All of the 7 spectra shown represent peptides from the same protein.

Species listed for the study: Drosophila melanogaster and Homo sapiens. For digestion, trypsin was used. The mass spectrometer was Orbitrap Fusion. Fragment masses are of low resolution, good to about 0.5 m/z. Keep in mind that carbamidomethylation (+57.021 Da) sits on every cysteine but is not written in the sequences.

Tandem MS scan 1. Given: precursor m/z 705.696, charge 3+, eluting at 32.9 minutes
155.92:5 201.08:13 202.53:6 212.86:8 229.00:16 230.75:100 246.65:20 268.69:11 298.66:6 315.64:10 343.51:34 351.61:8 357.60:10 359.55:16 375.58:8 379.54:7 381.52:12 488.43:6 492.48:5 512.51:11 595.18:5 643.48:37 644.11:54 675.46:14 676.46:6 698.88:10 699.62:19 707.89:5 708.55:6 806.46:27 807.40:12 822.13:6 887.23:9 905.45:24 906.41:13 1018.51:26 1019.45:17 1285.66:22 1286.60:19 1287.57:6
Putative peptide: DNIMNIEPGILVMYHSIR [0.99]
Assignments: 343.51: b3; 375.58: y3; 512.51: y4; 595.18: y10(2+); 643.48: y11(2+); 675.46: y5; 676.46: y5 13C; 698.88: y12-18(2+); 707.89: y12(2+); 806.46: y6; 807.40: y6 13C; 887.23: y15(2+); 905.45: y7; 906.41: y7 13C; 1018.51: y8; 1019.45: y8 13C; 1285.66: y11; 1286.60: y11 13C

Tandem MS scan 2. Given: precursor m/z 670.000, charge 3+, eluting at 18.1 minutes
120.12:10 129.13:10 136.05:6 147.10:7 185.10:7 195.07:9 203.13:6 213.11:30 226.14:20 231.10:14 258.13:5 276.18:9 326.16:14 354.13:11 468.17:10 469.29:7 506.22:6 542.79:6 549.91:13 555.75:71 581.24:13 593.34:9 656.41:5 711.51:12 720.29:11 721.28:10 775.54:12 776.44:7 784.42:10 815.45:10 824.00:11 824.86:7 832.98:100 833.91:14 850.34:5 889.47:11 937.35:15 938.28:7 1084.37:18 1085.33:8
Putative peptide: ETLPQQNIFSESKTEEK [0.99]
Assignments: 120.12: immonium F; 129.13: y1-18; 147.10: y1; 213.11: b2-18; 231.10: b2; 258.13: y2-18; 276.18: y2; 326.16: b3-18; 506.22: y4; 542.79: y9(2+); 555.75: y14(3+); 593.34: y15(3+); 656.41: y11(2+); 711.51: y12-18(2+); 720.29: y12(2+); 775.54: y13-18(2+); 784.42: y13(2+); 824.00: y14-18(2+); 832.98: y14(2+); 850.34: y7; 889.47: y15(2+); 937.35: y8; 938.28: y8 13C; 1084.37: y9; 1085.33: y9 13C

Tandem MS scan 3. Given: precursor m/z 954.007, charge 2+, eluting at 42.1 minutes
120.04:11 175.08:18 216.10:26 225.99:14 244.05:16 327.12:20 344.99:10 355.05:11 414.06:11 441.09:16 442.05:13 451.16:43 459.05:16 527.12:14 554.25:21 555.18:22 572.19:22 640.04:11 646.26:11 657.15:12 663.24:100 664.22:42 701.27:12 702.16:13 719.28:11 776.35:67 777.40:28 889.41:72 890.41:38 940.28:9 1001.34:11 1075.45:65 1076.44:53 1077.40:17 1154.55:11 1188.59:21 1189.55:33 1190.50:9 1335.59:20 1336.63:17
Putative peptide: ENTNIFLWLLPDIYR [0.99]
Assignments: 120.04: immonium F; 175.08: y1; 216.10: a2; 225.99: b2-18; 244.05: b2; 327.12: b3-18; 344.99: b3; 441.09: b4-18; 451.16: y3; 459.05: b4; 554.25: b5-18; 555.18: b5-17; 572.19: b5; 646.26: y5-17; 663.24: y5; 664.22: y5 13C; 701.27: b6-18; 702.16: b6-17; 719.28: b6; 776.35: y6; 777.40: y6 13C; 889.41: y7; 890.41: y7 13C; 1001.34: b8-17; 1075.45: y8; 1076.44: y8 13C; 1188.59: y9; 1335.59: y10; 1336.63: y10 13C

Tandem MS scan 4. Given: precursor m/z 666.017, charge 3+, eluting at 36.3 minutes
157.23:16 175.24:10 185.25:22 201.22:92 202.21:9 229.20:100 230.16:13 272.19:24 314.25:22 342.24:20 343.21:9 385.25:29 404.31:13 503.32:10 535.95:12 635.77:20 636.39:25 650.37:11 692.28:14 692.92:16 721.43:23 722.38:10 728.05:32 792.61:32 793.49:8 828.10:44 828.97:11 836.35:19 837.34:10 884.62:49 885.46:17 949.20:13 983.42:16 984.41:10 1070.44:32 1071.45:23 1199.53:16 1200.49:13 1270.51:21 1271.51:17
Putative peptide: VELAEAIAESFDAFVTKR [0.99]
Assignments: 201.22: a2; 229.20: b2; 342.24: b3; 404.31: y3; 503.32: y4; 535.95: y9(2+); 635.77: y11(2+); 650.37: y5; 692.28: y12(2+); 721.43: y6; 722.38: y6 13C; 728.05: y13(2+); 792.61: y14(2+); 828.10: y15(2+); 836.35: y7; 837.34: y7 13C; 884.62: y16(2+); 949.20: y17(2+); 983.42: y8; 984.41: y8 13C; 1070.44: y9; 1071.45: y9 13C; 1199.53: y10; 1200.49: y10 13C; 1270.51: y11; 1271.51: y11 13C

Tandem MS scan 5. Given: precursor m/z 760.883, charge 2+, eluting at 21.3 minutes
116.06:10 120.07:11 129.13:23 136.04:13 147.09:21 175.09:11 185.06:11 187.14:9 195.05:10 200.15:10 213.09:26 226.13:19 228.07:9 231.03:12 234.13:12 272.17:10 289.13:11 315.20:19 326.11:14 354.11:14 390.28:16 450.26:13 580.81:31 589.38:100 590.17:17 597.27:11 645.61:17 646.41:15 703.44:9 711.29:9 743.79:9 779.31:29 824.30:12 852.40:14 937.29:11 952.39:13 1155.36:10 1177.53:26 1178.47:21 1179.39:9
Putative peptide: ETLPQQNIFSESK [0.99]
Assignments: 120.07: immonium F; 129.13: y1-18; 147.09: y1; 213.09: b2-18; 231.03: b2; 234.13: y2; 326.11: b3-18; 450.26: y4; 589.38: y10(2+); 597.27: y5; 824.30: y7; 952.39: y8; 1177.53: y10; 1178.47: y10 13C

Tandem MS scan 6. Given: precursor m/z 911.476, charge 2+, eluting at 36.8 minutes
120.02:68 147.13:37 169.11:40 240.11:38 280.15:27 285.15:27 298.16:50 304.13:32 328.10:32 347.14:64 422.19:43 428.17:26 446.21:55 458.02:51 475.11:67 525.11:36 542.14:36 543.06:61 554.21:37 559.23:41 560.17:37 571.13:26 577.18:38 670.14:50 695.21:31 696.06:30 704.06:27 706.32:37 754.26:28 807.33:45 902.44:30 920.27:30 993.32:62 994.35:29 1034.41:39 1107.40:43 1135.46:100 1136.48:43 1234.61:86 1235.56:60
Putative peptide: DGMNGIVTNLTFLVAEK [0.99]
Assignments: 120.02: immonium F; 147.13: y1; 304.13: b3; 347.14: y3; 428.17: y4-18; 446.21: y4; 458.02: b5-17; 475.11: b5; 559.23: y5; 571.13: b6-17; 706.32: y6; 807.33: y7; 920.27: y8; 1034.41: y9; 1135.46: y10; 1136.48: y10 13C; 1234.61: y11; 1235.56: y11 13C

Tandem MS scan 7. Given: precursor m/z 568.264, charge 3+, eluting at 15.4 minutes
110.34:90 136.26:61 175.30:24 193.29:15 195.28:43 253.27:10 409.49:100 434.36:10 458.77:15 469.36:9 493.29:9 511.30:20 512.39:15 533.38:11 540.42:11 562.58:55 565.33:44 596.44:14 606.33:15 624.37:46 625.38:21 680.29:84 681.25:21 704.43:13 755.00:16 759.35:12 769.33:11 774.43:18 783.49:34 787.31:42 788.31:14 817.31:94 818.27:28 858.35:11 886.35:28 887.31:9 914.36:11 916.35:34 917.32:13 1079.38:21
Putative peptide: HGTGTGLYVHDMMQR [0.99]
Assignments: 110.34: immonium H; 136.26: immonium Y; 175.30: y1; 195.28: b2; 409.49: y6(2+); 434.36: y3; 458.77: y7(2+); 493.29: b6-18; 511.30: b6; 540.42: y8(2+); 562.58: parent-18(3+); 565.33: y4; 606.33: b7-18; 624.37: b7; 680.29: y5; 681.25: y5 13C; 704.43: y12(2+); 755.00: y13(2+); 769.33: b8-18; 774.43: y14-18(2+); 783.49: y14(2+); 787.31: b8; 788.31: b8 13C; 817.31: y6; 818.27: y6 13C; 886.35: b9; 887.31: b9 13C; 916.35: y7; 917.32: y7 13C; 1079.38: y8

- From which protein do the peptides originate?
  Integrator complex subunit 3 (IntS3, Q7PLS8, Drosophila melanogaster).

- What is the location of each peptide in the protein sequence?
  DGMNGIVTNLTFLVAEK (95-111), DNIMNIEPGILVMYHSIR (384-401), VELAEAIAESFDAFVTKR (580-597), ETLPQQNIFSESK (635-647), ETLPQQNIFSESKTEEK (635-651), ENTNIFLWLLPDIYR (749-763), HGTGTGLYVHDMMQR (956-970).

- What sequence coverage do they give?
  9% of the sequence (100 out of 1068 residues).